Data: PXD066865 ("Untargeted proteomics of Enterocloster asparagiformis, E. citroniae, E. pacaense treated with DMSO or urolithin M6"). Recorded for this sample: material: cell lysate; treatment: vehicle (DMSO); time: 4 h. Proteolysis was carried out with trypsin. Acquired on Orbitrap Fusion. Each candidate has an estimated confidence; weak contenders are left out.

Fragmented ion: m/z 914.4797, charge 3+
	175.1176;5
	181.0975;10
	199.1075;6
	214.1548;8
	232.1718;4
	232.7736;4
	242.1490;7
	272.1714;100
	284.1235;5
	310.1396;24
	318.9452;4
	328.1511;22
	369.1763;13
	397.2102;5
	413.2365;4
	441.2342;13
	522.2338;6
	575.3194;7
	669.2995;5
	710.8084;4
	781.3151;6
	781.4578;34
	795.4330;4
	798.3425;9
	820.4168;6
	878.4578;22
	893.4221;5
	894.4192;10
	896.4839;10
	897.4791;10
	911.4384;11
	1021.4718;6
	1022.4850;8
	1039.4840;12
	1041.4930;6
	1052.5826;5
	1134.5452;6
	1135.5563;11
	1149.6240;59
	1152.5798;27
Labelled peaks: 175.12 y1 +R, 272.17 y2 +P, 781.46 y7, 896.48 y8 +D, 1052.58 y10 +GV, 1149.62 y11 +P, 575.32 y11^2, 795.43 y15^2, 242.15 b2 +QL, 1039.48 b8, 1152.58 b9 +I, 878.46 y8-H2O, 893.42 b7-NH3, 1021.47 b8-H2O, 1134.55 b9-H2O, 1135.56 b9-NH3, 214.15 a2, 181.10 int. PT-H2O, 199.11 int. PT, 284.12 int. DPA, 310.14 int. PTE-H2O, 328.15 int. PTE, 369.18 int. PGVD, 397.21 int. ELPG, 413.24 int. AILD, 441.23 int. EIPT, 522.23 int. PYFN, 669.30 int. PYFNF, 798.34 int. PYFNFE, 897.48 y8 isotope
Top candidate: QLPYFNFEIPTELPGVDPAILDPR (prob. 0.90)
Modifications: none; Calculated mass: 2740.4112 Da; Mass error: +2.2 ppm; Explained intensity: 88%; Bonds covered: 9 of 23; Neutral mass: 2740.417 Da; Order not fixed by the main ion series: Q1-L2, P3-E8, P10-L13, G15-V16, P18-D22